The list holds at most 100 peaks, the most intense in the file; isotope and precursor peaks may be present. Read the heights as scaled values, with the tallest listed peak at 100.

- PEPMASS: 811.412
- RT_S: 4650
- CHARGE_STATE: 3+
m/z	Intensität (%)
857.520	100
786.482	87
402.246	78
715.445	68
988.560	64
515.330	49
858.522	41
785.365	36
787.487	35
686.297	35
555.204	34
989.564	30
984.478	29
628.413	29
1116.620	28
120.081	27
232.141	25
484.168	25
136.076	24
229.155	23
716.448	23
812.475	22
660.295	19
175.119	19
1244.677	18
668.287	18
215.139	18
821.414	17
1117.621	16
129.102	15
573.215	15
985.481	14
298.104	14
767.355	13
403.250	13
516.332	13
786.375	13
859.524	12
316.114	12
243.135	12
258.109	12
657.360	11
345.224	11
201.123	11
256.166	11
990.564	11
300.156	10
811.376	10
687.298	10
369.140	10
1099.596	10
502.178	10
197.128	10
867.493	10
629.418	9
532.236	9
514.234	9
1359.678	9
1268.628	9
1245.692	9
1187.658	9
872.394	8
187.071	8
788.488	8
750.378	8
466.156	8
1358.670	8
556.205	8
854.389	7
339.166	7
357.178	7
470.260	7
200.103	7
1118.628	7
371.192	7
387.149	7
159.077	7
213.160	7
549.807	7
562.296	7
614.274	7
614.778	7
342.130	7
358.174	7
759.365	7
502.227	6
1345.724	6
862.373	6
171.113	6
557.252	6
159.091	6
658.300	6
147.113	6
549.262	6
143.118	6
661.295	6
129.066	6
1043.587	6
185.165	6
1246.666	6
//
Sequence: EGEADALVSAGSTGAQMAASLLGLGR (prob. 99%)
Elemental formula: C100H170N30O38S
Explained intensity: 72%
Cleavages seen: 22 of 25
Precursor neutral mass: 2431.214 Da
Residues the ladder does not order: E1-G2, A10-S12
Peak identities:
129.066,internal AG
143.118,internal LG-CO
159.077,a(2)
171.113,internal LG
175.119,y(1)
185.165,internal LV-CO
187.071,b(2)
200.103,internal AQ
201.123,internal SL
213.160,internal LV
232.141,y(2)
258.109,internal GEA
298.104,b(3)-H2O
316.114,b(3)
345.224,y(3)
358.174,internal TGAQ
369.140,b(4)-H2O
371.192,internal ADAL
387.149,b(4)
402.246,y(4)
403.250,y(4) isotope
484.168,b(5)-H2O
502.178,b(5)
515.330,y(5)
516.332,y(5) isotope
549.807,y(11)-H2O++
555.204,b(6)-H2O
556.205,b(6)-H2O isotope
573.215,b(6)
628.413,y(6)
629.418,y(6) isotope
658.300,a(7)
668.287,b(7)-H2O
686.297,b(7)
687.298,b(7) isotope
715.445,y(7)
716.448,y(7) isotope
767.355,b(8)-H2O
785.365,b(8)
786.375,b(8) isotope
786.482,y(8)
787.487,y(8) isotope
788.488,y(8) 2nd isotope
854.389,b(9)-H2O
857.520,y(9)
858.522,y(9) isotope
859.524,y(9) 2nd isotope
872.394,b(9)
988.560,y(10)
989.564,y(10) isotope
990.564,y(10) 2nd isotope
1099.596,y(11)-NH3
1116.620,y(11)
1117.621,y(11) isotope
1118.628,y(11) 2nd isotope
1187.658,y(12)
1244.677,y(13)
1345.724,y(14)
Probably co-isolated: LDAGMVLTLPAEGLLAPLPAENVK, 3+, precursor 811.45. Ions: y(1) 147.113, b(3) 300.156, b(4) 357.178, y(6) 657.360, y(8) 867.493

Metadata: Proteolytic enzyme: trypsin. Setup: Orbitrap Exploris 480, HCD.